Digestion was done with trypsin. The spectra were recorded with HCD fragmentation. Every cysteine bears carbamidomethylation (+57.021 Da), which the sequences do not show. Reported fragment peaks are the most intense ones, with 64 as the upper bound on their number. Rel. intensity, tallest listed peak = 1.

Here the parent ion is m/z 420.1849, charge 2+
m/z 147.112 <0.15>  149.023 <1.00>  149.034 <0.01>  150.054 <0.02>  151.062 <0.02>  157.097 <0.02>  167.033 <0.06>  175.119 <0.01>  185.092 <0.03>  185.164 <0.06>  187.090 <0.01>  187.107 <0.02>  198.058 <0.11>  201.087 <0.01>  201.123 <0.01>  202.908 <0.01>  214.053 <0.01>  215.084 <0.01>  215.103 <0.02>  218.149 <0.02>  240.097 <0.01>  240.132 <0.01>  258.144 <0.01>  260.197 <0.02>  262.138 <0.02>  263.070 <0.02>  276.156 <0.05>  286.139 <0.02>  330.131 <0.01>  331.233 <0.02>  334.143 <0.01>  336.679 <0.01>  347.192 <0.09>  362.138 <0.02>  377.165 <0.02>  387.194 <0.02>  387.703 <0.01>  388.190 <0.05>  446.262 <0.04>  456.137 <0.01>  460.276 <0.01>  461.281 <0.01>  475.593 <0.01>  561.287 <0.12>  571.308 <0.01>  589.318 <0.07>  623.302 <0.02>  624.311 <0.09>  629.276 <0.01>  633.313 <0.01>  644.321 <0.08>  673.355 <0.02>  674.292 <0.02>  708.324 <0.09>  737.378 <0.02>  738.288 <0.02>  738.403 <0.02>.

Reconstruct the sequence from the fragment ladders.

A precursor at m/z 420.1849 with charge 2+ means a neutral mass of 838.355 Da.

y series, read from the C-terminus, starting from water plus a proton (19.018):
y1 147.112: +128.094 = K
y2 276.156: +129.044 = E
y3 347.192: +71.036 = A
y4 446.262: +99.070 = V
y5 561.287: +115.025 = D
y6 708.324: +147.037 = M(+15.99)
Spacing between the final y ion and MH+: 131.04 = M

Peptide matched to the spectrum: MM[Oxidation]DVAEK, computed mass 838.356 Da.

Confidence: 95%
Matched peaks: 147.112 [y1], 561.287 [y5], 347.192 [y3], 708.324 [y6], 644.321 [y6-64], 276.156 [y2], 446.262 [y4], 362.138 [internal M[Oxidation]DV], 286.139 [internal DVA], 215.084 [b2-64], 258.144 [y2-18]